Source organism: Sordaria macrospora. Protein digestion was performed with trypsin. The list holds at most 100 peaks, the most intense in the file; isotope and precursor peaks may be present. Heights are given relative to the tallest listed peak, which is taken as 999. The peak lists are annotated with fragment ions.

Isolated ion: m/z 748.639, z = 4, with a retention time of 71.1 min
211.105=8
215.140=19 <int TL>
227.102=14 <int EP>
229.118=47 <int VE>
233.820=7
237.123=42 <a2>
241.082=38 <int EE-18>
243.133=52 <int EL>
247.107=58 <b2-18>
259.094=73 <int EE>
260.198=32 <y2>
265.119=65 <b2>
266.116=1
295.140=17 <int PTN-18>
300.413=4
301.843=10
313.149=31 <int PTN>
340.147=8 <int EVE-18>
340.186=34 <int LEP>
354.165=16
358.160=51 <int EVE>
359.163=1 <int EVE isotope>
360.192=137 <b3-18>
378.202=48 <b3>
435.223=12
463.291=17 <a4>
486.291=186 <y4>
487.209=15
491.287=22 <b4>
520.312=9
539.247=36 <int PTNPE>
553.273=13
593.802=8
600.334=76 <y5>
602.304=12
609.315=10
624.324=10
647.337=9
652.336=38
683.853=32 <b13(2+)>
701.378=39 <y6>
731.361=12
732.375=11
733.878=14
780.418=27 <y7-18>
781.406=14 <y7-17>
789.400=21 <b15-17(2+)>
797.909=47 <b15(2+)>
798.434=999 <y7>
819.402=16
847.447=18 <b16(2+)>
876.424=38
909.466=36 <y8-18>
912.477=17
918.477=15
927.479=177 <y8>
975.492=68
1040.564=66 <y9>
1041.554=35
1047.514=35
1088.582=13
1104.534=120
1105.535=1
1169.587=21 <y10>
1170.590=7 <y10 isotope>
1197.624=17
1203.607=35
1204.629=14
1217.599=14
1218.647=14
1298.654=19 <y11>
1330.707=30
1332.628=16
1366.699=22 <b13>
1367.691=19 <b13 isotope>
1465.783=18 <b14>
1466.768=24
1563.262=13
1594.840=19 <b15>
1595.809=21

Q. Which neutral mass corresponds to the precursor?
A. With 1.00728 as the proton mass, (m/z − 1.00728) × 4 = 2990.527 Da.

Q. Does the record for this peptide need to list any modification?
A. No, nothing to report.

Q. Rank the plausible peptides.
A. YTLIGPLNHQSAAVEVEELEPTNPELK [0.99]

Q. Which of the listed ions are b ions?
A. b2, b3, b4, b13, b14, b15 and b16.

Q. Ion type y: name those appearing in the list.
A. y2, y4, y5, y6, y7, y8, y9, y10 and y11.

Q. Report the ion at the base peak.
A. The ion observed at m/z 798.434 is y7. It represents the last 7 residues (PTNPELK), charge 1+.